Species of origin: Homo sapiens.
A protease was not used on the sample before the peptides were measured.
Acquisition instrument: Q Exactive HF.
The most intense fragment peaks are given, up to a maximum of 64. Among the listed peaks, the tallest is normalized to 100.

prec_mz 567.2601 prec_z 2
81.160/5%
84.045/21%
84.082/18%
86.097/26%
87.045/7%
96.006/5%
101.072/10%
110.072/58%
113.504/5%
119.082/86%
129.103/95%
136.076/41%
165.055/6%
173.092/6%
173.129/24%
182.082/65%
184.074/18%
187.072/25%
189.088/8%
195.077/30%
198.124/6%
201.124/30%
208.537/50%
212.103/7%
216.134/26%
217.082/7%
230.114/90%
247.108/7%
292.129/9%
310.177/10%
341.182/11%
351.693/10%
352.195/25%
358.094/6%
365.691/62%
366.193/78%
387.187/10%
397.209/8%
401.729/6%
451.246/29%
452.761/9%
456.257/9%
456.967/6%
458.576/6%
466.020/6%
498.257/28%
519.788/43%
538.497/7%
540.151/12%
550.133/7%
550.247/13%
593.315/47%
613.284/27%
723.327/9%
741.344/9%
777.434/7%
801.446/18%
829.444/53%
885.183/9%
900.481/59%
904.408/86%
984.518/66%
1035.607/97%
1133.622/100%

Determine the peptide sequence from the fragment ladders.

Precursor m/z = 567.2601, charge = 2+, neutral mass = 1132.506 Da.

Series: y; read from: C-terminus; start: water plus a proton (19.018):
y1 182.082: +163.064 = Y
y2 310.177: +128.095 = K
y3 397.209: +87.032 = S
y4 498.257: +101.048 = T
y5 613.284: +115.027 = D
y6 741.344: +128.060 = Q
y7 904.408: +163.064 = Y
Last y -> MH+ (whole peptide): 229.10 = a mass that would fit Q + T

What the steps support is {229.10}YQDTSKY; they leave the rest open.

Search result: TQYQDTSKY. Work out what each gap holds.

229.10 = TQ (calculated 229.106)
The peptide's calculated mass is 1132.504 Da.

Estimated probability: 0.99
Fragment assignments: 84.045 -> Imm-Q-NH3, 84.082 -> Imm-K-NH3, 101.072 -> Imm-Q, 136.076 -> Imm-Y, 182.082 -> y1+, 212.103 -> b2-H2O+, 230.114 -> b2+, 310.177 -> y2+, 397.209 -> y3+, 498.257 -> y4+, 613.284 -> y5+, 723.327 -> y6-H2O+, 741.344 -> y6+, 904.408 -> y7+
Likely interfering peptide: RVAEHHVATL, charge 2, m/z 566.81; its peaks: 456.257 -> b4+, 593.315 -> b5+, 829.444 -> b7+, 900.481 -> b8+